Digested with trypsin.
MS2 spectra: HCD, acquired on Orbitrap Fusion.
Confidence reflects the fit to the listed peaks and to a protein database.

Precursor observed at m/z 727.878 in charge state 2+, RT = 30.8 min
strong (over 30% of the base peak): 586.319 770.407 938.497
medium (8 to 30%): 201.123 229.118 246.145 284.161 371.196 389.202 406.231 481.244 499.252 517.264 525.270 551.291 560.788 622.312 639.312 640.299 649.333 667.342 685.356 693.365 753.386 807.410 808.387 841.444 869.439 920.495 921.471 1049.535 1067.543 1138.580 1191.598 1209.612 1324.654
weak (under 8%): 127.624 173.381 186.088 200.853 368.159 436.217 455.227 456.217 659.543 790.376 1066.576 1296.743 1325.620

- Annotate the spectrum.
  [(246.145, "y2"), (586.319, "y6"), (770.407, "y8"), (841.444, "y9"), (938.497, "y10"), (389.202, "b4"), (517.264, "b5"), (685.356, "b7"), (869.439, "b9"), (1067.543, "b11"), (1138.580, "b12"), (1209.612, "b13"), (229.118, "y2-NH3"), (753.386, "y8-NH3"), (920.495, "y10-H2O"), (921.471, "y10-NH3"), (284.161, "b3-H2O"), (371.196, "b4-H2O"), (499.252, "b5-H2O"), (667.342, "b7-H2O"), (1049.535, "b11-H2O"), (1191.598, "b13-H2O"), (186.088, "internal AN"), (201.123, "internal SL"), (455.227, "internal PTAAN"), (525.270, "internal PSPTAA")]

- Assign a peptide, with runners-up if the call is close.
  - TSLSQPAPSPTAANL (confidence 99%)